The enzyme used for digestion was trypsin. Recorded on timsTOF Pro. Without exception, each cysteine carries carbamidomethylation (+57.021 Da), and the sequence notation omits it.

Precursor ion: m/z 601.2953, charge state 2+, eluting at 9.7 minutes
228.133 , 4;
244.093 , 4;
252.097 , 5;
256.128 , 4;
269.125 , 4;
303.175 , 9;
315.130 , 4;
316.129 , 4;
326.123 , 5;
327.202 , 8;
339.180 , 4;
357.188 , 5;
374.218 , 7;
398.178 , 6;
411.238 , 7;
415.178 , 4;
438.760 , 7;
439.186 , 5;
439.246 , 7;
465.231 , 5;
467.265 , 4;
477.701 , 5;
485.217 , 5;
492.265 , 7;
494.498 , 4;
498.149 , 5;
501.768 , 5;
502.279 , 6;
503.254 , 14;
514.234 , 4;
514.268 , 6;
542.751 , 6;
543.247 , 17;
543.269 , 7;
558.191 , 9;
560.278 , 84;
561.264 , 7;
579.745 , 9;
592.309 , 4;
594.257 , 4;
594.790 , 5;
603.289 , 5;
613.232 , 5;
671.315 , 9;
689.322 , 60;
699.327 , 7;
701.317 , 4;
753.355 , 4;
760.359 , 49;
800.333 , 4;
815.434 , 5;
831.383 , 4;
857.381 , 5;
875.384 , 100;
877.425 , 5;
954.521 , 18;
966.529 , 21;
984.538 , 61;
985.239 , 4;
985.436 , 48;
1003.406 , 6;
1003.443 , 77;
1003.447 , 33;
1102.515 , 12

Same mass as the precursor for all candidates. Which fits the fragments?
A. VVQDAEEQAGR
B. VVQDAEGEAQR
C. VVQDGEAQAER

B
Tally of matched b and y ions: 8 for A, 11 for B and 7 for C.

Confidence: 0.99
Marked peaks: 303.175 = y2; 374.218 = y3; 503.254 = y4; 560.278 = y5; 689.322 = y6; 760.359 = y7; 875.384 = y8; 1003.443 = y9; 1102.515 = y10; 327.202 = b3; 699.327 = b7; 357.188 = y3-NH3; 543.247 = y5-NH3; 671.315 = y6-H2O; 857.381 = y8-H2O; 985.436 = y9-H2O; 542.751 = y10-H2O++; 228.133 = VQ internal; 244.093 = QD internal; 315.130 = QDA internal